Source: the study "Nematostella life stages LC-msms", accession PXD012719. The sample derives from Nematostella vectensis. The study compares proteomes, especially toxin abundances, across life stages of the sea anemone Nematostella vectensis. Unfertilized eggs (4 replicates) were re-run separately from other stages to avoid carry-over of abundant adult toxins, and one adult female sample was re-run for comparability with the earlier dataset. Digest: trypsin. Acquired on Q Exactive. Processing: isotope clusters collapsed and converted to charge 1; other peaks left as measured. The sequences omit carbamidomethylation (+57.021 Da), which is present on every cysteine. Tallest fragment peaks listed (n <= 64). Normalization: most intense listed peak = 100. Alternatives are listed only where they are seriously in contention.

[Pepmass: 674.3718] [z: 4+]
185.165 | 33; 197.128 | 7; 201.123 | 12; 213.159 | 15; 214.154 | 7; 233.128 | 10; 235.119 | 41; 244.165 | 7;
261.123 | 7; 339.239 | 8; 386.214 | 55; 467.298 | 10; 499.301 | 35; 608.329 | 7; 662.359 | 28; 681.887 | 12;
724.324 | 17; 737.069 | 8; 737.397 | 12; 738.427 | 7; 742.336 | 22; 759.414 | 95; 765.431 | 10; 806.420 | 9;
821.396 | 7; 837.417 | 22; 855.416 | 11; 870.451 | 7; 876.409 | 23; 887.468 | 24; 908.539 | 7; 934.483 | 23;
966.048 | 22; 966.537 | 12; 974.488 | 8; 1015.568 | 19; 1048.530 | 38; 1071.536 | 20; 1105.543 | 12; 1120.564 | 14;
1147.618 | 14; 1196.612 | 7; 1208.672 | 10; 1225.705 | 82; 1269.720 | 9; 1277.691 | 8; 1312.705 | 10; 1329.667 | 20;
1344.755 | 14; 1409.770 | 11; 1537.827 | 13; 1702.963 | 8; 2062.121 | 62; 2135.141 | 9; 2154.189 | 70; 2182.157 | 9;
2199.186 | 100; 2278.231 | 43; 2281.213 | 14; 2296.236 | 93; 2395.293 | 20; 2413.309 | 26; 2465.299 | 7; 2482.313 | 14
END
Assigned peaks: 386.214 = y3+; 499.301 = y4+; 662.359 = y5+; 759.414 = y6+; 887.468 = y7+; 1015.568 = y8+; 1225.705 = y10+; 681.887 = y11++; 738.427 = y12++; 1702.963 = y14+; 908.539 = y15++; 966.048 = y16++; 2062.121 = y17+; 2199.186 = y18+; 2296.236 = y19+; 2482.313 = y20+; 213.159 = b2+; 1120.564 = b9+; 870.451 = y7-NH3+; 1208.672 = y10-NH3+; 2182.157 = y18-NH3+; 2278.231 = y19-H2O+; 2465.299 = y20-NH3+; 974.488 = b8-H2O+; 185.165 = a2+; 233.128 = internal-PY-CO; 235.119 = internal-PH; 261.123 = internal-PY; 339.239 = internal-PLK; 467.298 = internal-PLKQ
Suggested sequence: VLWPHMDIQVLHPLKQPYLPNR
Probability correct: 99%
Calculated monoisotopic mass: 2693.4628 Da
Precursor error: -1.8 ppm
Intensity explained: 62%
Cleavages seen: 17 of 21
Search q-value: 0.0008
Protein: EGF-like domain-containing protein (NEMVEDRAFT_v1g60176, A7RXU8)
Location: 652-673
Organism: Nematostella vectensis
Neutral mass: 2693.458 Da
Stretches of unproven order: V1-L2, P13-L14, P20-R22